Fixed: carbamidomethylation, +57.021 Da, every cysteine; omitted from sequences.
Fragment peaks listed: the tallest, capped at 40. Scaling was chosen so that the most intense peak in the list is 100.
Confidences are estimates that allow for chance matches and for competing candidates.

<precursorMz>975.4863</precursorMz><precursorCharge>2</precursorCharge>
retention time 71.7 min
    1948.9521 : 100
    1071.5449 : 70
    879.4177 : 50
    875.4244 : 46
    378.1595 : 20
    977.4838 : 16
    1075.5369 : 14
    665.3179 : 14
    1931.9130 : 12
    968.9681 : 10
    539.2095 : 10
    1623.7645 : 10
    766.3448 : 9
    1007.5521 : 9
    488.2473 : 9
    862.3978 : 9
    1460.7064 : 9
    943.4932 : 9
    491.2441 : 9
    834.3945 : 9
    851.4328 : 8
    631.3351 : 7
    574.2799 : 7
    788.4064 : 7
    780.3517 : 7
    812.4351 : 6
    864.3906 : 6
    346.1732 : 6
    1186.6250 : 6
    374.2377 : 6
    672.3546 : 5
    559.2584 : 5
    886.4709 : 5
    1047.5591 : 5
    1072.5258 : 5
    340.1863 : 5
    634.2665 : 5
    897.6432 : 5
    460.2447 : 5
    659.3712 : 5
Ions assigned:
- y3 +LNK, 374.2377
- y6 +DAA, 631.3351
- y8 +PM(ox), 875.4244
- y10 +PV, 1071.5449
- b3 +VDY, 378.1595
- b4 +I, 491.2441
- b6 +M(ox)Q, 766.3448
- b7 +L, 879.4177
- b9 +PV, 1075.5369
- b5-CH4SO, 574.2799
- b7-NH3, 862.3978
- internal DYIM(ox), 539.2095
Best hit: VDYIM(ox)QLPVPM(ox)DAALNK
Posterior probability: 90%
Mods: oxidation on M5 and oxidation on M11
Mass error: -3.0 ppm
Share of listed intensity explained: 46%
Bond coverage: 7 of 16
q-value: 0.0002
Protein's organism: Bos taurus
Stretches of unproven order: V1-Y3, M5-Q6, P8-V9, P10-M11, D12-A14, L15-K17

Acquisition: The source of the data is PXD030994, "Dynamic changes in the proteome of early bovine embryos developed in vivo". The material is from Bos taurus. The sample: strain: Holstein (donor dams); material: pooled embryos; setting: developed in vivo; time: 8-12 cell stage. Digestion protease: trypsin. These spectra were measured on timsTOF Pro.